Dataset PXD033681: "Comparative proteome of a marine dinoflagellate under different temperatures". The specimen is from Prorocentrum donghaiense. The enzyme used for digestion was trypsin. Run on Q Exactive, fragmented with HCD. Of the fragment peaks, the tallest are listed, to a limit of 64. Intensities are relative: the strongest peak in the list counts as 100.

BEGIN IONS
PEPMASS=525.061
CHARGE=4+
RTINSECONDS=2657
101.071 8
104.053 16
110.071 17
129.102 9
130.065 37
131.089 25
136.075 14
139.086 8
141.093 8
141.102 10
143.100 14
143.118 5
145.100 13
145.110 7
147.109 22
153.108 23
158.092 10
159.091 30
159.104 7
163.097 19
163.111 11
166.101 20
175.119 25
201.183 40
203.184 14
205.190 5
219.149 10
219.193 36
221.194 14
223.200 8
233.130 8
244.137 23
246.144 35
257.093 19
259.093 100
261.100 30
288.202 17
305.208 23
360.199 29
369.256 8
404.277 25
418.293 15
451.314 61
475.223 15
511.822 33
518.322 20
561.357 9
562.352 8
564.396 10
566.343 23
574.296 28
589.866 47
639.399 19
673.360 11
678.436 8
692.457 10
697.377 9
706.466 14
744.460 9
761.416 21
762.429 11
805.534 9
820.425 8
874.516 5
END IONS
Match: (+304.21)-K(+304.21)GIDVGVFVVDGQR (99%)
Chemical formula: C80[13C]14H157N25[15N]2O26; Calculated mass: 2096.2203 Da; Explained intensity: 23%; Bond coverage: 10 of 13; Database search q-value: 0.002; Protein match: J domain-containing protein (PCOR1329_LOCUS24610, A0ABN9RZN1); Location: 353-366; Observed mass: 2096.215 Da; Stretches of unproven order: G2-D4, G12-Q13
Peak assignments: immonium Q at 101.07; y1-NH3 at 158.09; y1 at 175.12; cleaved tag at 305.21; y3 at 360.20; b1 2+ at 369.26; y4 at 475.22; b4 2+ at 511.82; b5 2+ at 561.36; y5 at 574.30; b6 2+ at 589.87; b7 2+ at 639.40; y6 at 673.36; y7 at 820.43